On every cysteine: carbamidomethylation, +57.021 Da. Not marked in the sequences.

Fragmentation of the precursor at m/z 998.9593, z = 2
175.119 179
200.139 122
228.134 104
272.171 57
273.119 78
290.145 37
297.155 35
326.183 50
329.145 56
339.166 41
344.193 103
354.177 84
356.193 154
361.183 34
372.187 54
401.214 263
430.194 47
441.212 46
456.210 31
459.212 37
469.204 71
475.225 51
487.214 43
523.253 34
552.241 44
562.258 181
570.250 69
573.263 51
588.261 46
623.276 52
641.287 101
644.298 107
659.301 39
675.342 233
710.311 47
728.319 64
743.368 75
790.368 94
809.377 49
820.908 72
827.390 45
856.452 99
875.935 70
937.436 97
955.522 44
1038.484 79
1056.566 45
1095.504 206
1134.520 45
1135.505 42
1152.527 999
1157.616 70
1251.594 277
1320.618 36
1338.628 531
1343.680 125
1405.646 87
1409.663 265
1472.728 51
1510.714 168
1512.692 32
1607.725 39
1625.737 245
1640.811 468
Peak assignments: 175.119 (y1 +R), 290.145 (y2 +D), 361.183 (y3 +A), 475.225 (y4 +N), 562.258 (y5 +S), 675.342 (y6 +I), 790.368 (y7 +D), 937.436 (y8 +F), 1038.484 (y9 +T), 1095.504 (y10 +G), 1152.527 (y11 +G), 1251.594 (y12 +V), 1338.628 (y13 +S), 1409.663 (y14 +A), 1510.714 (y15 +T), 1625.737 (y16 +D), 273.119 (b4), 372.187 (b5 +V), 487.214 (b6 +D), 588.261 (b7 +T), 659.301 (b8 +A), 1134.520 (y11-H2O), 1135.505 (y11-NH3), 1320.618 (y13-H2O), 1607.725 (y16-H2O), 354.177 (b5-H2O), 469.204 (b6-H2O), 570.250 (b7-H2O), 641.287 (b8-H2O), 728.319 (b9-H2O), 827.390 (b10-H2O), 344.193 (a5), 329.145 (int GGVD), 430.194 (int DISN)
Assignment: GTGGVDTASVGGTFDISNADR
Posterior probability: 99%
Modifications: none; Mass error: -4.7 ppm; Explained intensity: 65%; Bonds covered: 17 of 20; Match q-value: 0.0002; Observed mass: 1995.904 Da; Order not shown by the fragments: G1-G4

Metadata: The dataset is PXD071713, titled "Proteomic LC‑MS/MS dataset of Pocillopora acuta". The analysed material came from Pocillopora acuta. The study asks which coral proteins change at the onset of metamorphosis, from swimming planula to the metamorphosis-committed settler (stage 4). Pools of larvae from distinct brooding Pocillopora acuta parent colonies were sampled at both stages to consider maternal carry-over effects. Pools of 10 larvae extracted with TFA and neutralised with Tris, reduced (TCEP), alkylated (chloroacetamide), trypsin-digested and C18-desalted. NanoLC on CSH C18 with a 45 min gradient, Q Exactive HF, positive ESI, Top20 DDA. Recorded for this sample: material: whole larvae (pool of 10); time: stage 4 settler. Protein digestion was performed with trypsin. Acquired on Q Exactive HF with HCD.